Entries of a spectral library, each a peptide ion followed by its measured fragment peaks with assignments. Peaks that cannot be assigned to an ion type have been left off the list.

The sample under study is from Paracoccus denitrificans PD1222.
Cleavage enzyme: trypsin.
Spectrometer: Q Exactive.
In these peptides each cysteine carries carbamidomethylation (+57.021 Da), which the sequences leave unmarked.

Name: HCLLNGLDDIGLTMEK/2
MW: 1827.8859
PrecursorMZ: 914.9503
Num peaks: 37
129.103 11 y1-H2O
130.087 9 y1-NH3
147.113 14 y1
200.140 8 internal-LN-CO
228.135 9 internal-LN
229.119 5 internal-LD
233.096 6 internal-TM
246.128 15 internal-CL-CO
258.145 14 y2-H2O
270.103 10 a2
274.124 13 internal-CL
276.156 16 y2
298.097 100 b2
387.207 8 internal-CLL
393.170 28 b3-H2O
407.197 19 y3
411.182 33 b3
496.274 7 a4
508.245 31 y4
524.266 28 b4
621.332 7 y5
638.311 15 b5
678.351 33 y6
695.333 6 b6
791.435 20 y7
905.946 9 precursor-H2O++
906.453 28 y8
1021.485 18 y9
1038.468 20 b9
1151.552 12 b10
1191.593 24 y11
1208.573 13 b11
1305.636 33 y12
1321.658 9 b12
1418.717 21 y13
1531.809 26 y14
1691.827 11 y15
Assignment confidence: confident

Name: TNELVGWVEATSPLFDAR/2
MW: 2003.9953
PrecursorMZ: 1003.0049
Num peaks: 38
159.092 11 immonium W
175.120 14 y1
183.149 3 internal-PL-CO
199.070 3 b2-NH3
211.144 4 internal-PL
216.098 40 b2
243.134 5 internal-EL
244.093 10 internal-NE
246.156 60 y2
300.155 4 internal-VEA
327.131 3 b3-H2O
328.115 13 b3-NH3
343.177 4 y3-H2O
345.141 79 b3
357.178 14 internal-NEL
361.184 9 y3
430.233 9 a4
440.213 3 b4-H2O
441.203 12 b4-NH3
456.249 3 internal-NELV
458.225 49 b4
508.253 3 y4
529.297 4 a5
557.296 15 b5
614.318 5 b6
701.365 3 y6-NH3
718.389 25 y6
783.374 3 b7-NH3
800.400 4 b7
805.422 20 y7
906.468 26 y8
977.509 26 y9
1088.533 3 y10-H2O
1106.549 66 y10
1205.616 64 y11
1391.699 28 y12
1448.719 100 y13
1547.781 28 y14
Assignment confidence: confident

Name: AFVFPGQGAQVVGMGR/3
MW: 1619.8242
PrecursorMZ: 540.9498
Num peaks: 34
120.081 73 immonium F
129.066 5 internal-GA
155.082 8 internal-PG
158.093 7 y1-NH3
175.119 16 y1
186.088 5 internal-GQ
191.118 61 a2
215.114 9 y2-NH3
219.113 100 b2
228.134 5 internal-QV
232.141 12 y2
247.144 7 internal-FV
257.125 9 internal-QGA
283.140 26 internal-PGQ
318.182 45 b3
340.163 5 internal-PGQG
363.182 9 y3
403.176 5 y4-NH3
411.198 11 internal-PGQGA
420.202 87 y4
465.250 5 b4
519.272 79 y5
539.258 20 internal-PGQGAQ
570.288 6 y12-NH3++
578.799 23 y12++
618.340 38 y6
652.333 6 y13++
729.374 9 b7-H2O
746.396 20 y7
817.435 6 y8
857.439 5 b9-H2O
874.457 22 y9
1003.510 7 b10
1059.537 11 y11
Assignment confidence: confident

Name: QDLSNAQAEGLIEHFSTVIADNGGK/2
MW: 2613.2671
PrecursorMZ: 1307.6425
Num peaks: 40
204.135 6 y2
261.157 18 y3
273.118 6 internal-SNA
340.150 7 b3-NH3
357.177 9 b3
358.173 17 y4-NH3
375.199 65 y4
427.181 6 b4-NH3
473.201 6 y5-NH3
490.227 39 y5
540.242 6 b5-H2O
541.229 5 b5-NH3
544.234 5 y6-NH3
561.263 85 y6
612.267 45 b6-NH3
629.288 9 b6
674.345 51 y7
740.318 7 b7-NH3
773.422 7 y8
811.361 19 b8-NH3
828.376 6 b8
874.469 6 y9
940.410 7 b9-NH3
961.496 29 y10
1108.565 32 y11
1186.086 6 y23++
1245.622 40 y12
1298.633 25 precursor-H2O++
1299.129 100 precursor-NH3++
1374.661 36 y13
1487.757 33 y14
1488.721 9 b14-H2O
1506.732 7 b14
1636.765 10 b15-NH3
1657.846 40 y16
1786.891 25 y17
1857.924 33 y18
1968.953 7 y19-NH3
2036.991 9 b19-NH3
2240.069 7 b21
Assignment confidence: confident